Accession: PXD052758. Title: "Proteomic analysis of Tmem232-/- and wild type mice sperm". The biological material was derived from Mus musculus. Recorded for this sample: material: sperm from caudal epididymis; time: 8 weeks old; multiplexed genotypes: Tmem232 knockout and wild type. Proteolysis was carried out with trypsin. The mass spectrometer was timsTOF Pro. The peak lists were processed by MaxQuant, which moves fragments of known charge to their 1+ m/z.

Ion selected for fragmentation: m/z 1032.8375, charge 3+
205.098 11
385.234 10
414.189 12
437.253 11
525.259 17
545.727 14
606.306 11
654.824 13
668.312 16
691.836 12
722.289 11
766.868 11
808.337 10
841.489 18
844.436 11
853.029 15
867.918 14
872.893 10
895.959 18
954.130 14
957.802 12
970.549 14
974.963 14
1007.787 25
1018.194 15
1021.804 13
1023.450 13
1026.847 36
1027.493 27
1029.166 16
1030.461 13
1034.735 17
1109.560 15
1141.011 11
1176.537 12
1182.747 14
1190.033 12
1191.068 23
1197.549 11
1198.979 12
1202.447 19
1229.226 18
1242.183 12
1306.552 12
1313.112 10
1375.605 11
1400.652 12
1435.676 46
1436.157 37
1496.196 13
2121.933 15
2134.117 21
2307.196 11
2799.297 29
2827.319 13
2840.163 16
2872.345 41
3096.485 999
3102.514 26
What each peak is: [(841.489, "y7"), (970.549, "y8"), (895.959, "y16++"), (1109.560, "y20++"), (1313.112, "y23++"), (2799.297, "y25"), (1435.676, "y26++"), (1026.847, "prec-H2O+++"), (3096.485, "prec")]
Sequences that fit:
- ILASSC[+57.0215]C[+57.0215]SSNILGSVNVC[+57.0215]GFEPDQVKVR (fairly high)
Mods: carbamidomethylation on C6, carbamidomethylation on C7 and carbamidomethylation on C18; Molecular formula: C129H214N38O44S3; Theoretical neutral mass: 3095.4838 Da; Precursor error: +2.2 ppm; From protein: Outer dense fiber protein 1 (Odf1, Q61999); Taxon: Mus musculus; Residues the ladder does not order: C6-S8, S9-L12, G13-F20, P22-R28